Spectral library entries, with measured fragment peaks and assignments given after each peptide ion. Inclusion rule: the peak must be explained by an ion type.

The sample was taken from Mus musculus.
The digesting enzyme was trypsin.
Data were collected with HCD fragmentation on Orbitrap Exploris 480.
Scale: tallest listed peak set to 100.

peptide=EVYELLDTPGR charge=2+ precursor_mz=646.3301
136.076;100% [immonium Y]
175.119;10% [y1+]
199.179;5% [internal LL-CO]
201.123;79% [a2+]
211.107;8% [b2-H2O+]
215.139;4% [internal EL-CO]
227.175;2% [internal LL]
229.118;33% [b2+]
232.140;8% [y2+]
235.144;2% [internal VY-CO]
243.133;7% [internal EL]
263.139;3% [internal VY]
265.118;19% [internal YE-CO]
293.113;60% [internal YE]
312.166;18% [y3-NH3+]
329.193;32% [y3+]
342.203;3% [internal LLD]
374.171;21% [b3-H2O+]
392.181;12% [b3+]
406.197;15% [internal YEL]
412.230;4% [y4-H2O+]
413.216;3% [y4-NH3+]
430.240;90% [y4+]
503.212;12% [b4-H2O+]
521.224;10% [b4+]
527.258;8% [y5-H2O+]
545.267;63% [y5+]
640.338;5% [y6-H2O+]
658.351;78% [y6+]
753.425;5% [y7-H2O+]
754.411;3% [y7-NH3+]
771.434;70% [y7+]
882.466;9% [y8-H2O+]
900.477;41% [y8+]
1045.531;3% [y9-H2O+]
1063.540;53% [y9+]
Probability correct: 99%

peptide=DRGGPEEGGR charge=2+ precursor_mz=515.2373
112.087;11% [immonium R-NH3]
158.092;16% [y1-NH3+]
175.119;18% [y1+]
255.108;14% [b2-NH3+]
272.133;12% [b2+]
289.161;21% [y3+]
322.651;7% [y6++]
418.203;19% [y4+]
449.216;20% [y9-NH3++]
457.724;100% [y9++]
506.231;12% [parent-H2O++]
506.731;22% [parent-NH3++]
612.274;18% [b6+]
626.298;5% [y6-H2O+]
644.294;11% [y6+]
701.308;10% [y7+]
713.318;6% [a7+]
741.313;21% [b7+]
758.341;38% [y8+]
798.349;5% [b8+]
Probability correct: 99%